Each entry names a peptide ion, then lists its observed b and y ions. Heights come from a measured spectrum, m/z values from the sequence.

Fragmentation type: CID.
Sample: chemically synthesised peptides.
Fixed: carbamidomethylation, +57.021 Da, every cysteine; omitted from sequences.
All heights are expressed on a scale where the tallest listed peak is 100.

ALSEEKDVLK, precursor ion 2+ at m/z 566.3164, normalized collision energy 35
474.29/100% y4
947.50/59% y8
773.37/38% b7
731.43/29% y6
985.52/29% b9
359.27/26% y3
872.44/19% b8
530.25/16% b5
860.47/16% y7
602.39/14% y5
185.13/7% b2
260.20/7% y2
272.16/3% b3
658.34/3% b6
366.22/2% y6++
401.20/2% b4

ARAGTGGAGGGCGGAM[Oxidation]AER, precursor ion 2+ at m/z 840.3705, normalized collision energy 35
1505.62/100% b18
1158.51/47% b15
1038.41/38% y11
973.43/33% b12
1223.49/33% y14
642.33/31% b8
756.37/31% b10
1452.60/31% y17
753.31/27% b18++
375.20/24% y3
571.29/22% b7
699.35/22% b9
707.31/22% y7
813.40/22% b11
1087.47/22% b14
1166.47/22% y13
1305.54/22% b16
981.39/20% y10
1030.45/20% b13
924.37/18% y9
457.25/13% b5
1109.45/13% y12
726.80/11% y17++
867.34/11% y8
650.29/9% y6
688.79/9% b17++
804.85/9% y18++
1381.56/9% y16
514.27/7% b6
522.23/7% y4
579.76/7% b15++
593.27/7% y5
612.25/7% y14++
662.77/7% y15++
691.28/7% y16++
1376.58/7% b17
304.16/4% y2
356.20/4% b4
515.73/4% b13++
653.27/4% b16++
1324.54/4% y15
299.18/2% b3
491.20/2% y10++
544.24/2% b14++

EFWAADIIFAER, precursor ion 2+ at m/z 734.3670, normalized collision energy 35
522.27/100% y4
863.46/77% y7
934.50/76% y8
635.35/75% y5
1005.54/48% y9
596.31/35% y10++
946.47/35% b8
833.38/28% b7
748.44/27% y6
375.20/26% y3
1191.62/20% y10
605.27/19% b5
534.23/16% b4
1093.54/13% b9
463.20/11% b3
304.16/10% y2
720.30/10% b6
1164.57/8% b10
277.12/6% b2
1293.61/5% b11
669.85/2% y11++

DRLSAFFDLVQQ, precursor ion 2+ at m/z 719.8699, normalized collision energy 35
1164.60/100% b10
1292.66/44% b11
1065.54/30% b9
837.43/26% b7
690.36/23% b6
582.81/19% b10++
646.84/19% b11++
275.14/18% y2
602.31/14% y5
952.45/14% b8
749.38/13% y6
543.29/12% b5
896.45/11% y7
533.27/10% b9++
374.20/9% y3
487.29/6% y4
662.36/5% y11++
472.25/4% b4
967.49/4% y8
1167.60/3% y10
385.22/2% b3
1054.52/2% y9

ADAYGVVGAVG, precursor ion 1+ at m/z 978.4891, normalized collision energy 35
903.46/100% b10
804.39/37% b9
676.33/9% b7
733.35/4% b8
577.26/3% b6

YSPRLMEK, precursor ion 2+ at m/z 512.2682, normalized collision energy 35
387.22/100% y6++
773.43/85% y6
877.42/66% b7
504.26/63% b4
748.38/30% b6
430.74/28% y7++
251.10/17% b2
860.47/9% y7
276.16/6% y2
617.34/5% b5
407.20/4% y3
147.11/3% y1
520.28/3% y4
439.22/2% b7++
676.38/2% y5
252.63/1% b4++

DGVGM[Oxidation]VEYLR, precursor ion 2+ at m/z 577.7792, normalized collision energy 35
883.43/100% y7
679.38/36% y5
451.27/32% y3
491.75/23% y8++
826.41/17% y6
272.12/13% b3
704.29/11% b7
442.22/10% y7++
288.20/9% y2
980.44/9% b9
476.18/8% b5
520.27/8% y9++
175.12/5% y1
867.36/5% b8
329.15/4% b4
413.71/3% y6++

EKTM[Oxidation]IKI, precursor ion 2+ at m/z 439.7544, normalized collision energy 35
374.21/100% b6++
621.36/78% y5
375.23/56% y6++
747.41/53% b6
373.28/51% y3
260.20/46% y2
132.10/24% y1
619.31/22% b5
520.32/19% y4
260.66/12% y4++
258.14/10% b2
311.19/8% y5++
310.16/7% b5++
253.62/5% b4++
359.19/5% b3
506.23/3% b4

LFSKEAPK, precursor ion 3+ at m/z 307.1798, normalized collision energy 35
403.72/100% y7++
330.19/74% y6++
261.16/9% b2
244.17/3% y2
444.25/3% y4
315.20/2% y3
147.11/1% y1